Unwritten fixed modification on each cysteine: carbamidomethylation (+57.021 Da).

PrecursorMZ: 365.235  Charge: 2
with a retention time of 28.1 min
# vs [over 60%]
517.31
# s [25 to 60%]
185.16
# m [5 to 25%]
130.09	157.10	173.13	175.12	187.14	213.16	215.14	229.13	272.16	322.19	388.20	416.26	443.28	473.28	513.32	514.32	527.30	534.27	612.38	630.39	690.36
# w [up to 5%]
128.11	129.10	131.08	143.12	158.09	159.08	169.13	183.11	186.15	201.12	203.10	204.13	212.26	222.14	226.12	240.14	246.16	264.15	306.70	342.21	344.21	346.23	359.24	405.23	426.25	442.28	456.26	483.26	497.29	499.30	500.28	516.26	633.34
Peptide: VLTGLAR (high, 99%)
Modified residues: none
Molecular formula: C32H60N10O9
Monoisotopic mass: 728.4545 Da
Intensity explained: 51%
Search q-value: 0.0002
Source protein: Malonyl CoA-acyl carrier protein transacylase (fabD, Q57ER0)
Species: Brucella abortus
Measured neutral mass: 728.455 Da
Peak identities: 131.08 internal TG-CO, 158.09 y1-NH3, 159.08 internal TG, 175.12 y1, 187.14 internal LT-CO, 213.16 b2, 215.14 internal LT, 229.13 y2-NH3, 246.16 y2, 272.16 internal LTG, 306.70 y6-H2O^2, 342.21 y3-NH3, 359.24 y3, 416.26 y4, 499.30 y5-H2O, 500.28 y5-NH3, 517.31 y5, 612.38 y6-H2O, 630.39 y6

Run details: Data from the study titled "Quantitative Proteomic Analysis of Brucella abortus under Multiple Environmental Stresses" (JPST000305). Source organism: Brucella abortus. Peptides were generated by digestion with trypsin. Instrument for these spectra: Q Exactive.